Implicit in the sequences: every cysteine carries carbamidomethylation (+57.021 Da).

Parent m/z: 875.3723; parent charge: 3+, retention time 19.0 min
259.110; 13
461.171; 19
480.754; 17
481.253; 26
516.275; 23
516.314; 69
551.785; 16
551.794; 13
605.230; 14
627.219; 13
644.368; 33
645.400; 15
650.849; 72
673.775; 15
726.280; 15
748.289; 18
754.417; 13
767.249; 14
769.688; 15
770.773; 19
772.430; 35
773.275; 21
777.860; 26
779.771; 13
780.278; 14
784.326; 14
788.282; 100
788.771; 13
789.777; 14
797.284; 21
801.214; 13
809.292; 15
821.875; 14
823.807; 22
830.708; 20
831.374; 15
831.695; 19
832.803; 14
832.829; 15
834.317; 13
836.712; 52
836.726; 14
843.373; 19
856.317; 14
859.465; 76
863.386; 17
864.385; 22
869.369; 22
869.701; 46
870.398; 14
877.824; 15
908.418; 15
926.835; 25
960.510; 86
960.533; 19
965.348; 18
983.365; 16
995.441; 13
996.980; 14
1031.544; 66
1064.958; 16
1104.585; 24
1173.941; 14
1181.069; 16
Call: MAEESSSSSSSSS[Phospho]PTAATSQQQQLK (confidence 65%); MAEESSSSSSSS[Phospho]SPTAATSQQQQLK (confidence 20%)
Protein's organism: Homo sapiens
Explained peaks, assuming the first:
259.110; 13 (?)
461.171; 19 (b4)
480.754; 17 (y8^2+)
481.253; 26 (?)
516.275; 23 (y9^2+)
516.314; 69 (y4)
551.785; 16 (?)
551.794; 13 (y10^2+)
605.230; 14 (?)
627.219; 13 (?)
644.368; 33 (y5)
645.400; 15 (?)
650.849; 72 (y12^2+)
673.775; 15 (?)
726.280; 15 (?)
748.289; 18 (?)
754.417; 13 (?)
767.249; 14 (?)
769.688; 15 (?)
770.773; 19 (?)
772.430; 35 (y6)
773.275; 21 (?)
777.860; 26 (y14^2+)
779.771; 13 (?)
780.278; 14 (?)
784.326; 14 (?)
788.282; 100 (?)
788.771; 13 (?)
789.777; 14 (?)
797.284; 21 (?)
801.214; 13 (?)
809.292; 15 (b8)
821.875; 14 (?)
823.807; 22 (?)
830.708; 20 (?)
831.374; 15 (?)
831.695; 19 (y24^3+)
832.803; 14 (?)
832.829; 15 (?)
834.317; 13 (?)
836.712; 52 (?)
836.726; 14 (?)
843.373; 19 (?)
856.317; 14 (?)
859.465; 76 (y7)
863.386; 17 (?)
864.385; 22 (?)
869.369; 22 (precursor-H2O^3+)
869.701; 46 (precursor-NH3^3+)
870.398; 14 (?)
877.824; 15 (?)
908.418; 15 (y17^2+)
926.835; 25 (?)
960.510; 86 (y8)
960.533; 19 (?)
965.348; 18 (b10-H2O)
983.365; 16 (b10)
995.441; 13 (y19^2+)
996.980; 14 (?)
1031.544; 66 (y9)
1064.958; 16 (?)
1104.585; 24 (?)
1173.941; 14 (?)
1181.069; 16 (?)

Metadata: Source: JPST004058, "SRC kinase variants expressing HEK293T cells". Organism: Homo sapiens. Experimental condition: strain: HEK293T; material: cell lysate; extract: TiO2 phosphopeptide enrichment. Protein cleavage by trypsin.